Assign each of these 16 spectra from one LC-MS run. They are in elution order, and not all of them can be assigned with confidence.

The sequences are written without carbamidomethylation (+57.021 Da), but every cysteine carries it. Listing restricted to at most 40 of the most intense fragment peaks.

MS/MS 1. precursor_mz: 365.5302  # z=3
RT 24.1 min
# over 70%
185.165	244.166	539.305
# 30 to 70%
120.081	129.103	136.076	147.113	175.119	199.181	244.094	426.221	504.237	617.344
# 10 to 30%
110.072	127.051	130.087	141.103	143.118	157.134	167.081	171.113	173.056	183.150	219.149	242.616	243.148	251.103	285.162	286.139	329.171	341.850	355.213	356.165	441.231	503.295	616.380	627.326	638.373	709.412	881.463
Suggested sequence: APLWEHVSR (confidence 0.60)
Labelled peaks: [(110.072, "imm(H)"), (141.103, "a2"), (175.119, "y1"), (341.850, "y8 3+"), (627.326, "y5")]

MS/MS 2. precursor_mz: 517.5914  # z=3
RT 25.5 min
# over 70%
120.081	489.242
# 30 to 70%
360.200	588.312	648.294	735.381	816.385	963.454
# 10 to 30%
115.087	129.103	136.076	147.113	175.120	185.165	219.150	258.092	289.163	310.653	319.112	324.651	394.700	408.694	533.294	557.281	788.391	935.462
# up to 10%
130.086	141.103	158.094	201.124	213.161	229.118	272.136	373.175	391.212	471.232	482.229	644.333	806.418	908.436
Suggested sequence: AYRPCPAFVEAGGR (confidence 0.99)
PTMs: only the fixed ones; Matched intensity: 77%; Cleavages seen: 9 of 13
Labelled peaks: [(120.081, "imm(F)"), (136.076, "imm(Y)"), (158.094, "y1-NH3"), (175.120, "y1"), (201.124, "VE-CO internal"), (229.118, "VE internal"), (258.092, "PC internal"), (272.136, "y3-NH3"), (289.163, "y3"), (324.651, "b5 2+"), (360.200, "y4"), (373.175, "b6 2+"), (391.212, "b3"), (408.694, "b7 2+"), (471.232, "b4-NH3"), (482.229, "b8 2+"), (489.242, "y5"), (588.312, "y6"), (648.294, "b5"), (735.381, "y7"), (788.391, "a7"), (806.418, "y8"), (816.385, "b7"), (935.462, "a8"), (963.454, "b8")]

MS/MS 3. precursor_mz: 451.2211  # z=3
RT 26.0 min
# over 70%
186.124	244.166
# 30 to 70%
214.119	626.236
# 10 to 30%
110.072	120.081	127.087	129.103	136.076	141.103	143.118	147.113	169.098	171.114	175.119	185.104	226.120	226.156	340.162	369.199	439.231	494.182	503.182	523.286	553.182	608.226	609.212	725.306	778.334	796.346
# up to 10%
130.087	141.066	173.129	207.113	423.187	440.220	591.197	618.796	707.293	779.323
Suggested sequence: KDNVVQMM(ox)NEK (confidence 0.35) / KDNVVQM(ox)MNEK (confidence 0.25)
The doubt is over which residue is modified.
Labelled peaks (top candidate): [(129.103, "y1-H2O"), (130.087, "y1-NH3"), (147.113, "y1"), (226.120, "b2-H2O"), (340.162, "b3-H2O"), (439.231, "b4-H2O"), (440.220, "b4-NH3"), (778.334, "y6-H2O"), (796.346, "y6")]

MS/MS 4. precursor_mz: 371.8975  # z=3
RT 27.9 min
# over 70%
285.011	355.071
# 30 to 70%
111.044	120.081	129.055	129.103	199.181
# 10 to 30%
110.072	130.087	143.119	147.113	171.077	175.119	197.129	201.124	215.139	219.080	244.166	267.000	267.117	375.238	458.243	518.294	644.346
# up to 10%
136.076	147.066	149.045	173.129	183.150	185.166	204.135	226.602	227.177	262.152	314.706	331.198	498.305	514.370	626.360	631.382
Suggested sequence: RIVEQLLSR (confidence 0.90)
PTMs: none; Matched intensity: 7%; Cleavages seen: 5 of 8
Labelled peaks: [(175.119, "y1"), (262.152, "y2"), (375.238, "y3"), (498.305, "b4"), (626.360, "b5")]

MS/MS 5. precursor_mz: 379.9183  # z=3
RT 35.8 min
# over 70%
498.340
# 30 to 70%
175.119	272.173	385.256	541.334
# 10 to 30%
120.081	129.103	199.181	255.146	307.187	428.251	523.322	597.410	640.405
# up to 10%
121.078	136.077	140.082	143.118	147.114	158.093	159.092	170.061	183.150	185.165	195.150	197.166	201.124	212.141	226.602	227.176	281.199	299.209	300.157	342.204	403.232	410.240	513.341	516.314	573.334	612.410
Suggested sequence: KAVELVILPR (confidence 0.99)
PTMs: none; Matched intensity: 74%; Cleavages seen: 7 of 9
Labelled peaks: [(158.093, "y1-NH3"), (175.119, "y1"), (199.181, "IL-CO internal"), (227.176, "IL internal"), (255.146, "y2-NH3"), (272.173, "y2"), (281.199, "b3-H2O"), (299.209, "b3"), (300.157, "AVE internal"), (342.204, "VEL internal"), (385.256, "y3"), (410.240, "b4-H2O"), (428.251, "b4"), (498.340, "y4"), (513.341, "a5"), (523.322, "b5-H2O"), (541.334, "b5"), (597.410, "y5"), (612.410, "a6"), (640.405, "b6")]

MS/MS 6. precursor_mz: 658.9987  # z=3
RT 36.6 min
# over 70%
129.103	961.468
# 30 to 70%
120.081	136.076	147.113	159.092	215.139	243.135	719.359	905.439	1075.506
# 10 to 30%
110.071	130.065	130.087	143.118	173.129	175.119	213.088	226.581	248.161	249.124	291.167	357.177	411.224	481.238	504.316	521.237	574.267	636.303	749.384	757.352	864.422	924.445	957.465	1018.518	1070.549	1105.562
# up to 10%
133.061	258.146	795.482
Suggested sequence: KSGSFYSLSLWGKEEEK (confidence 0.90)
PTMs: none; Matched intensity: 43%; Cleavages seen: 6 of 16
Labelled peaks: [(120.081, "imm(F)"), (129.103, "y1-H2O"), (130.087, "y1-NH3"), (136.076, "imm(Y)"), (147.113, "y1"), (159.092, "imm(W)"), (258.146, "y2-H2O"), (719.359, "y6"), (757.352, "b7"), (905.439, "y7"), (957.465, "b9"), (1018.518, "y8"), (1070.549, "b10"), (1105.562, "y9")]
Looks chimeric with: LENPDLDMVSGK (2+, m/z 659.33): b2 243.135, y3 291.167, b3 357.177, y6 636.303, y7 749.384, y9 961.468, y10 1075.506

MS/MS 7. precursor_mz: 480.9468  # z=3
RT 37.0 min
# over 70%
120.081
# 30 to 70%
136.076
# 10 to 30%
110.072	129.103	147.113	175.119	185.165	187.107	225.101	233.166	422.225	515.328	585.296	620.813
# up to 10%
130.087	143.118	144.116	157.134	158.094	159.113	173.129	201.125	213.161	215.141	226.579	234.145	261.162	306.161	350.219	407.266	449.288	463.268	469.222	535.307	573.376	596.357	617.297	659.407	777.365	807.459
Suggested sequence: IVHVFPNVISTSK (confidence 0.99)
PTMs: none; Matched intensity: 52%; Cleavages seen: 9 of 12
Labelled peaks: [(110.072, "imm(H)"), (120.081, "imm(F)"), (129.103, "y1-H2O"), (130.087, "y1-NH3"), (147.113, "y1"), (173.129, "IS-CO internal"), (185.165, "a2"), (201.125, "IS internal"), (213.161, "b2"), (234.145, "y2"), (350.219, "b3"), (422.225, "y4"), (449.288, "b4"), (535.307, "y5"), (596.357, "b5"), (807.459, "b7")]

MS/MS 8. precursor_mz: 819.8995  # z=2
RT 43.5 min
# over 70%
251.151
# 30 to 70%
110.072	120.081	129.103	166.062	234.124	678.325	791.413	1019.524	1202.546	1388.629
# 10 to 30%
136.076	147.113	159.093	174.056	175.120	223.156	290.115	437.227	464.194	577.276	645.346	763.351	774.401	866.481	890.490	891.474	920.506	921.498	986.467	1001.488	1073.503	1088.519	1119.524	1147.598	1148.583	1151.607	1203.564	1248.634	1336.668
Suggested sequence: IHWESPDEGWIGGR (confidence 0.90)
PTMs: none; Matched intensity: 44%; Cleavages seen: 8 of 13
Labelled peaks: [(110.072, "imm(H)"), (159.093, "imm(W)"), (175.120, "y1"), (223.156, "a2"), (251.151, "b2"), (437.227, "b3"), (645.346, "y6"), (763.351, "y13 2+"), (774.401, "y7"), (986.467, "y9"), (1073.503, "y10"), (1202.546, "y11"), (1388.629, "y12")]

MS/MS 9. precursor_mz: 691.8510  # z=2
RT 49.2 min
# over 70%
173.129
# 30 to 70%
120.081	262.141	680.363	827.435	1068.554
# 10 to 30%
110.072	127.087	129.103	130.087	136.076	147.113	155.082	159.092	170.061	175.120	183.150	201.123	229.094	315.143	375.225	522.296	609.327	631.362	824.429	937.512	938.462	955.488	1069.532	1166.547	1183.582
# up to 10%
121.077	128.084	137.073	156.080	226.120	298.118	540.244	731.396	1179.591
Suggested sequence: WQMIGQYITSR (confidence 0.90)
PTMs: none; Matched intensity: 21%; Cleavages seen: 4 of 10
Labelled peaks: [(136.076, "imm(Y)"), (159.092, "imm(W)"), (175.120, "y1"), (298.118, "b2-NH3"), (315.143, "b2"), (824.429, "y7"), (937.512, "y8"), (1068.554, "y9"), (1179.591, "y10-NH3")]
Looks chimeric with: SLNNQFASFIDK (2+, m/z 692.35): y1 147.113, b2 201.123, y2 262.141, y3 375.225, y4 522.296, y5 609.327, y6 680.363, y7 827.435, y8 955.488, y9 1069.532, y10 1183.582

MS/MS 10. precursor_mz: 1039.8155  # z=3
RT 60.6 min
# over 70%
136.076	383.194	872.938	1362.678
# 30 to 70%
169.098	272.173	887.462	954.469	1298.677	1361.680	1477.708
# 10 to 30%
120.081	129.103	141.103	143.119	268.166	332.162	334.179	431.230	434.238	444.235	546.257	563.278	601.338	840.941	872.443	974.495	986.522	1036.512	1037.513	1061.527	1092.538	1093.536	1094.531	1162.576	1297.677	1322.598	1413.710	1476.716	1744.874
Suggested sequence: LVDKIDFGELCNDFECTSSPQVESTAR (confidence 0.90)
PTMs: only the fixed ones; Matched intensity: 17%; Cleavages seen: 7 of 26
Labelled peaks: [(120.081, "imm(F)"), (434.238, "y4"), (444.235, "y8 2+"), (546.257, "y5-NH3"), (563.278, "y5"), (887.462, "y8"), (974.495, "y9"), (1061.527, "y10"), (1162.576, "y11"), (1322.598, "y12")]

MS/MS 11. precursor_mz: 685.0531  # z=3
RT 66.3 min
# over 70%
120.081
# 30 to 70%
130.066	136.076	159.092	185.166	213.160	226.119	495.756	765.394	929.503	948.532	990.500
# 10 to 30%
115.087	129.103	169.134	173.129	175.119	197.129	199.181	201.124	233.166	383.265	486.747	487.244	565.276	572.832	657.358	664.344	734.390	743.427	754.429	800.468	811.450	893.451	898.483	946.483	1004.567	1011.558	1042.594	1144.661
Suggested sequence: VLRPGGYWILSGPPINWK (confidence 0.90)
PTMs: none; Matched intensity: 33%; Cleavages seen: 7 of 17
Labelled peaks: [(129.103, "y1-H2O"), (136.076, "imm(Y)"), (159.092, "imm(W)"), (185.166, "a2"), (213.160, "b2"), (743.427, "b7"), (754.429, "y6"), (811.450, "y7"), (898.483, "y8"), (929.503, "b8"), (1011.558, "y9"), (1042.594, "b9")]

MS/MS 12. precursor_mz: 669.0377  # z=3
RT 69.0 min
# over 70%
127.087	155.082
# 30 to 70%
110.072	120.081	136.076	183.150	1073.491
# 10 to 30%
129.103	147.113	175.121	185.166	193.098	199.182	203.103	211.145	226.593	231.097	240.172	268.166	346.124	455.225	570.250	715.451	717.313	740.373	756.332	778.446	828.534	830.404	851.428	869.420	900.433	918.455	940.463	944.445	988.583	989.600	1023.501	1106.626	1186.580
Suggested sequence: VGSHFGVSFVPLFSGIVQK (confidence 0.60)
Labelled peaks: [(110.072, "imm(H)"), (120.081, "imm(F)"), (129.103, "a2"), (147.113, "y1"), (778.446, "y7"), (900.433, "b9-H2O"), (918.455, "b9"), (988.583, "y9")]

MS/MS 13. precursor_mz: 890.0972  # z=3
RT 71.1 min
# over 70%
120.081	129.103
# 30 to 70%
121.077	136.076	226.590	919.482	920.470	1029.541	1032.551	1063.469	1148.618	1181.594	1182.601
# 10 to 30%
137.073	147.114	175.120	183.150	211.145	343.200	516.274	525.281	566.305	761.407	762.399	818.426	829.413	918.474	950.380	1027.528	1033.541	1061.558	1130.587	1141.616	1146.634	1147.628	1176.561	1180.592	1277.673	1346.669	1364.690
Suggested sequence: KFGGSDNDELLQSFTSLFKDEYK (confidence 0.90)
PTMs: none; Matched intensity: 40%; Cleavages seen: 9 of 22
Labelled peaks: [(120.081, "imm(F)"), (129.103, "y1-H2O"), (136.076, "imm(Y)"), (147.114, "y1"), (829.413, "y6"), (950.380, "b9"), (1029.541, "y8"), (1063.469, "b10"), (1130.587, "y9"), (1176.561, "b11"), (1277.673, "y10"), (1346.669, "y11-H2O"), (1364.690, "y11")]

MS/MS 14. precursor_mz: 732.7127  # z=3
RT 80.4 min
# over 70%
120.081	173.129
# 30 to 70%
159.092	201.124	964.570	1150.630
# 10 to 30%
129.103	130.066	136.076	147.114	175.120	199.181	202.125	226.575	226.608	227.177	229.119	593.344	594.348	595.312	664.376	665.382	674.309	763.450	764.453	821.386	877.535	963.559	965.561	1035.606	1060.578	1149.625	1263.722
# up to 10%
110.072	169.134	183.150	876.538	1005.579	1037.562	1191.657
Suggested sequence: AHGFNFFPGTDSIEVLAVFK (confidence 0.60)
Labelled peaks: [(110.072, "imm(H)"), (120.081, "imm(F)"), (129.103, "y1-H2O"), (147.114, "y1"), (674.309, "b6"), (821.386, "b7"), (1005.579, "y9")]
Looks chimeric with: TVIDASLVAGFTIR (2+, m/z 731.92): y1 175.120, b2 201.124, y5 593.344, y6 664.376, y7 763.450, y9 963.559, y11 1149.625

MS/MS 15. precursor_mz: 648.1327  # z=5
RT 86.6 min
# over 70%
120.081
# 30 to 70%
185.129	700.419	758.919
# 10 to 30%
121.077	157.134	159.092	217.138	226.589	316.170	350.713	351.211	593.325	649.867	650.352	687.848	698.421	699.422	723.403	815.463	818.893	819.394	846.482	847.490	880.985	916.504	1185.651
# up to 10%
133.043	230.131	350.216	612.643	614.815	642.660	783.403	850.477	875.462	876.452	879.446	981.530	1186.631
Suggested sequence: SSPRGWFTFGHASFALLFFFGHIWHGAR (confidence 0.60)
Labelled peaks: [(120.081, "imm(F)"), (159.092, "imm(W)"), (687.848, "y11 2+"), (818.893, "b15 2+"), (819.394, "b15 2+ M+1"), (876.452, "y7")]

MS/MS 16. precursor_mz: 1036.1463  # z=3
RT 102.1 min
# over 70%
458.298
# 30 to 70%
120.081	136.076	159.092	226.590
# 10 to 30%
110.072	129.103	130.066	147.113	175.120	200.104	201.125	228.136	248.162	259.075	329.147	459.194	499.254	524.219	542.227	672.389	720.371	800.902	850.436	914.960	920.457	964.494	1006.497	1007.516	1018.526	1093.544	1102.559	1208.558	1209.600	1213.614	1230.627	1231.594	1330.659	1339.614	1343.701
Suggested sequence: QM(ox)VTTFGMSDIGPWSLMDSSAQSDVIMR (confidence 0.60)
Labelled peaks: [(120.081, "imm(F)"), (159.092, "imm(W)"), (175.120, "y1"), (259.075, "b2-NH3"), (459.194, "b4-NH3"), (720.371, "y6"), (1006.497, "y9"), (1093.544, "y10"), (1208.558, "y11"), (1339.614, "y12")]
Looks chimeric with: AQEAVVNGRPFSETLVEVLYNINEQLQTDDVDVPLTK (4+, m/z 1036.79): y1 147.113, b2 200.104, y2 248.162, b3 329.147, y4 458.298, b5 499.254, y10 1102.559, y11 1230.627, y12 1343.701

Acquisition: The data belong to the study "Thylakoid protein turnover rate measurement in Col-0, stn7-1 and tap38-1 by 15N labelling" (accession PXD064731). Origin (species): Arabidopsis thaliana. Experimental condition: strain: Col-0; genotype: wild type; treatment: 15N metabolic labelling. The protease here was trypsin. Instrument used: Orbitrap Exploris 240. Fragmentation used: HCD.